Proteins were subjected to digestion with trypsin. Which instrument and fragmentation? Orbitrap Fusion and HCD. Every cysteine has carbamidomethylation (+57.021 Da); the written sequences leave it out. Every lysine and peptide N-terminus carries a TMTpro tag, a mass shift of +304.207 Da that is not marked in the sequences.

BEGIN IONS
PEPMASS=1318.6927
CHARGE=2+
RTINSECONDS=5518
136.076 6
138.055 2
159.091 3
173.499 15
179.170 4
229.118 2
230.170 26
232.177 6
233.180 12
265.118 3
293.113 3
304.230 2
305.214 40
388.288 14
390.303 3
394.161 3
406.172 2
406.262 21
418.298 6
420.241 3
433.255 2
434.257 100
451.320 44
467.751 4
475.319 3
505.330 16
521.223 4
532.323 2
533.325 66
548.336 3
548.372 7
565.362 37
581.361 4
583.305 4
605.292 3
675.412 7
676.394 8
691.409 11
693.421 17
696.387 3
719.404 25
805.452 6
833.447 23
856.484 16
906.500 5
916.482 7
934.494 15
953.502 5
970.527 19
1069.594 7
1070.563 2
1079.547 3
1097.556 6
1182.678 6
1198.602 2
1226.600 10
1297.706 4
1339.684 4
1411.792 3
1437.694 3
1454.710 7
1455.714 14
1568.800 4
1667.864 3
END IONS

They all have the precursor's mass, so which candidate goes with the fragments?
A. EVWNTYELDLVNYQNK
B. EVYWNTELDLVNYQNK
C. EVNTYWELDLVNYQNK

A, that is, EVWNTYELDLVNYQNK. The b and y ion matches total 17 for A, 15 for B and 14 for C.

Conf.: 99%
Marked peaks: 434.257 b(1)+; 533.325 b(2)+; 451.320 y(1)+; 305.214 whole tag; 565.362 y(2)+; 719.404 b(3)+; 833.447 b(4)+; 406.262 a(1)+; 970.527 y(5)+; 693.421 y(3)+; 505.330 a(2)+; 856.484 y(4)+; 934.494 b(5)+; 691.409 a(3)+; 1226.600 b(7)+; 676.394 y(3)-NH3+; 1069.594 y(6)+; 1454.710 b(9)+; 916.482 b(5)-H2O+; 675.412 y(3)-H2O+; 1182.678 y(7)+; 136.076 immonium Y; 1097.556 b(6)+; 805.452 a(4)+; 953.502 y(5)-NH3+; 906.500 a(5)+; 1297.706 y(8)+; 1339.684 b(8)+; 521.223 int. YELD; 293.113 int. YE; 1079.547 b(6)-H2O+; 548.336 y(2)-NH3+; 1437.694 b(9)-NH3+; 265.118 int. TY; 394.161 int. TYE; 159.091 immonium W; 229.118 int. LD; 1198.602 a(7)+; 406.172 int. NYQ